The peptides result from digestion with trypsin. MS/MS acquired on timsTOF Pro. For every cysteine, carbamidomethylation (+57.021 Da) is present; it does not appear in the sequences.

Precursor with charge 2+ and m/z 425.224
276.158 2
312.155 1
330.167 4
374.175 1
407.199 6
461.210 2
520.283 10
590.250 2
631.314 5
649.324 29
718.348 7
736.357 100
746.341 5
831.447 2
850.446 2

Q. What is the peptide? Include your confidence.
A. LSELMEK
Probability: 0.99

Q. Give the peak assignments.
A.
| m/z | ion |
|---|---|
| 276.16 | y2 |
| 312.16 | b3-18 |
| 330.17 | b3 |
| 374.18 | int(ELM) |
| 407.20 | y3 |
| 461.21 | int(SELM) |
| 520.28 | y4 |
| 631.31 | y5-18 |
| 649.32 | y5 |
| 718.35 | y6-18 |
| 736.36 | y6 |

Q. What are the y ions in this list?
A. y2, y3, y4, y5 and y6.

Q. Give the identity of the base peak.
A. The ion at m/z 736.357 is y6, corresponding to the last 6 residues (SELMEK), charge 1+.

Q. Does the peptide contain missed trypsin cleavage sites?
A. No.